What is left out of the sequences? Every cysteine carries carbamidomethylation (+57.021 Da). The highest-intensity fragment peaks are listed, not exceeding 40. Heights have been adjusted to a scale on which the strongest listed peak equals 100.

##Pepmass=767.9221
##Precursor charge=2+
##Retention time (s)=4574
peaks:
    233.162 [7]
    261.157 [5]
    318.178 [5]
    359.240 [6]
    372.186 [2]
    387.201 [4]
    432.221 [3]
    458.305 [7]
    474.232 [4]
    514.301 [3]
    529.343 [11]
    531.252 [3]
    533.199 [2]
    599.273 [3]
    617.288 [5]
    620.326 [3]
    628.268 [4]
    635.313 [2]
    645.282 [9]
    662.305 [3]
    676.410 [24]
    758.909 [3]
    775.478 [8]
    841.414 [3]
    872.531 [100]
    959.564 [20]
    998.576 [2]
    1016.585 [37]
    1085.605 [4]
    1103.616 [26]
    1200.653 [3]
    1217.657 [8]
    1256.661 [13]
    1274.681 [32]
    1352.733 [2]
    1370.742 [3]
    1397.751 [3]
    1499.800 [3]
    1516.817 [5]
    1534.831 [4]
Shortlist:
1. FLGNSGSPVFAVIAR	confident, 99%
PTMs: none | Chemical formula: C71H111N19O19 | Share of listed intensity explained: 85% | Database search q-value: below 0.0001 | Order taken from the database: F1-L2, I13-R15
Peak annotations:
233.162 a2
261.157 b2
318.178 b3
359.240 y3
372.186 int LGNS
432.221 b4
458.305 y4
514.301 int PVFAV
529.343 y5
676.410 y6
758.909 prec-H2O(2+)
775.478 y7
841.414 b9-H2O
872.531 y8
959.564 y9
998.576 y10-H2O
1016.585 y10
1085.605 y11-H2O
1103.616 y11
1217.657 y12
1256.661 y13-H2O
1274.681 y13
1370.742 y14-NH3
1534.831 prec

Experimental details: The study characterises the proteome of rainbow trout coelomic fluid and looks for proteins that explain why salmonid eggs stay viable after ovulation. Coelomic fluid from three salmonid species was compared with ovarian fluid from non-salmonid fishes. Rainbow trout coelomic fluid was also fractionated by gel filtration and anion exchange, and the fractions that preserved egg viability were analysed. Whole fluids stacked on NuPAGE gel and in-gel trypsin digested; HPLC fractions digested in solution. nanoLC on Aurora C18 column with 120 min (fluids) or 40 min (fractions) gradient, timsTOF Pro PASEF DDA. Enzymatic digestion was performed using trypsin. Instrument: timsTOF Pro.